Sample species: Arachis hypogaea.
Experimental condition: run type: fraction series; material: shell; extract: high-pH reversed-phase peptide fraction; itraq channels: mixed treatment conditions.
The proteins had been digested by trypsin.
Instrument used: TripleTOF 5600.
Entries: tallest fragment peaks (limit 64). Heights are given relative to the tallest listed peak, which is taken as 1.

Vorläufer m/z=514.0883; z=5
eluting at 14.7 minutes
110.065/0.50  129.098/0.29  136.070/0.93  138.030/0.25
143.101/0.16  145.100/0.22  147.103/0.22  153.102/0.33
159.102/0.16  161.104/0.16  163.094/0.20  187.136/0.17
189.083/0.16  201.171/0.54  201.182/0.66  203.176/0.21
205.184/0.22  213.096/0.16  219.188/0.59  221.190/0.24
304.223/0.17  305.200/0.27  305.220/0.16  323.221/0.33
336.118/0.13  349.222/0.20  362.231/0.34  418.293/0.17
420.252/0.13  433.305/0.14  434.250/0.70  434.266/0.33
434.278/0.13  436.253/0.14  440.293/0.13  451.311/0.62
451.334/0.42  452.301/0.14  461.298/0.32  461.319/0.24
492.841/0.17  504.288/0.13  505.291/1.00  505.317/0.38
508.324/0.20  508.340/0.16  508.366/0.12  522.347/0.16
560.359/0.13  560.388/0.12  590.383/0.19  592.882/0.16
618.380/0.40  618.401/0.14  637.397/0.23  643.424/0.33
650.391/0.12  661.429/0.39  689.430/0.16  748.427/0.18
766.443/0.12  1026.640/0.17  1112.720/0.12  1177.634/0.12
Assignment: [+304.2054]-EAIASGVDGYDAETK[+304.2054]K[+304.2054] (fairly high)
Modifications: an iTRAQ 8-plex tag on the N-terminus, an iTRAQ 8-plex tag on K15 and an iTRAQ 8-plex tag on K16
Monoisotopic mass: 2565.4054 Da
Precursor error: -0.1 ppm
Explained intensity: 21%
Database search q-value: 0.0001
Residues whose order the peaks leave open: A4-Y10, A12-E13, T14-K15
Marked peaks: 451.311 = y1, 492.841 = y3++, 592.882 = y5++, 650.391 = y6++, 434.250 = b1, 505.291 = b2, 618.380 = b3, 433.305 = y1-H2O, 590.383 = a3